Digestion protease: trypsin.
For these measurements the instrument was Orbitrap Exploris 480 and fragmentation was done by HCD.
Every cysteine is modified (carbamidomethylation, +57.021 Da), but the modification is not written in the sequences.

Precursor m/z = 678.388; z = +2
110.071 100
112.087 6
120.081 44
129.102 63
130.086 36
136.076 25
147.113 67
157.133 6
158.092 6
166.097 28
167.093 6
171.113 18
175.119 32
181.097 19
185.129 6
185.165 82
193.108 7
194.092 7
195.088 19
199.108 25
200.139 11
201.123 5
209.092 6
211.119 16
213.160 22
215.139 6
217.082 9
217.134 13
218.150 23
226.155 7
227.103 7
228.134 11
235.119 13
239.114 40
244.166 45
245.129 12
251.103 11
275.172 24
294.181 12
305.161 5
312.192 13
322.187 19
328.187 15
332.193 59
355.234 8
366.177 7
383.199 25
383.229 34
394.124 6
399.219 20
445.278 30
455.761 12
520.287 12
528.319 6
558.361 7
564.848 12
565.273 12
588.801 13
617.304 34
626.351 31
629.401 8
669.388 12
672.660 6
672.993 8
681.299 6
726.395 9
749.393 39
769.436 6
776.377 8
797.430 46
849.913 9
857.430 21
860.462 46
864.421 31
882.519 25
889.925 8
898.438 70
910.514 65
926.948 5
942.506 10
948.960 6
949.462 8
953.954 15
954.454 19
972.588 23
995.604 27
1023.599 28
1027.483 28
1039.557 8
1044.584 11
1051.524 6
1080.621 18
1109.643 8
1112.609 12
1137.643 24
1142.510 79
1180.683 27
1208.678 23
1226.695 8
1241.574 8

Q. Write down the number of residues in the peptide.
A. The peptide has 13 residues.

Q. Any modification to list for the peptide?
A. No modifications to list.

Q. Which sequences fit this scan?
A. PTIAIPHPLGDPK
Probability correct: 99%
Alternative assignments: none

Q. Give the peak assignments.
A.
- imm(H), 110.071
- y1-H2O, 129.102
- y1-NH3, 130.086
- y1, 147.113
- a2, 171.113
- b2-H2O, 181.097
- b2, 199.108
- y2-H2O, 226.155
- y2, 244.166
- b3-H2O, 294.181
- b3, 312.192
- a4, 355.234
- b4, 383.229
- int PHPLGD, 617.304
- y6, 626.351
- parent-H2O^2, 669.388
- y8, 860.462
- y10, 1044.584
- b11, 1112.609